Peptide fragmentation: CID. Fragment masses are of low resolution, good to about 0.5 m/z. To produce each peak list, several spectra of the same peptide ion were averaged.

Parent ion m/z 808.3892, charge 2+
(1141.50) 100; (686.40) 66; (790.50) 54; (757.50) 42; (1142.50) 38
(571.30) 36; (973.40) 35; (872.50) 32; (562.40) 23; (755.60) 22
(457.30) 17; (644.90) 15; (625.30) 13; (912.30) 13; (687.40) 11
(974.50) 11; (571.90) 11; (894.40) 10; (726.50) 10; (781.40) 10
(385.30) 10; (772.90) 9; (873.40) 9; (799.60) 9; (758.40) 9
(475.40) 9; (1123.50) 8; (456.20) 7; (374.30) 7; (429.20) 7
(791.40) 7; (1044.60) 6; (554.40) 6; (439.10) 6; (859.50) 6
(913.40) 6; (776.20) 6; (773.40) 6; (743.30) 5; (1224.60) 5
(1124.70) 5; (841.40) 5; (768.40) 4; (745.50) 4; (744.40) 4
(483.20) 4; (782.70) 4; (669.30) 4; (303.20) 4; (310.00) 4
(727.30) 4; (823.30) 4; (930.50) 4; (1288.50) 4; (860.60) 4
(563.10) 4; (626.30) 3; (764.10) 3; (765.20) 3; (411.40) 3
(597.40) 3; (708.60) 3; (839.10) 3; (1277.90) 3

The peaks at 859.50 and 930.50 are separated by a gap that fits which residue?
That is a gap of 71.00, so it matches alanine (A) (residue mass 71.04).

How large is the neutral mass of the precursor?
The neutral mass is 1614.764 Da, from (m/z − 1.00728) × 2.

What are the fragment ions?
1141.50 [y11]; 686.40 [y6]; 757.50 [y7]; 1142.50 [y11 M+1]; 571.30 [y11^2]; 973.40 [y9]; 872.50 [y8]; 562.40 [y11-H2O^2]; 457.30 [b4-H2O or y4-H2O]; 644.90 [y12^2]; 625.30 [b6-H2O]; 912.30 [b9-H2O]; 687.40 [y6 M+1]; 974.50 [y9 M+1]; 726.50 [b7-H2O]; 873.40 [y8 M+1]; 799.60 [prec-H2O^2]; 758.40 [y7 M+1]; 475.40 [y4 or b4]; 374.30 [y3]; 1044.60 [y10]; 554.40 [b5-H2O]; 859.50 [b8]; 913.40 [b9-H2O M+1]; 1224.60 [b12-H2O]; 841.40 [b8-H2O]; 669.30 [y6-NH3]; 303.20 [y2]; 310.00 [b3-H2O]; 930.50 [b9]; 1288.50 [y12]; 860.60 [b8 M+1]; 626.30 [b6-H2O M+1]

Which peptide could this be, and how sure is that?
EPTFPATDAPNTAQR (99%)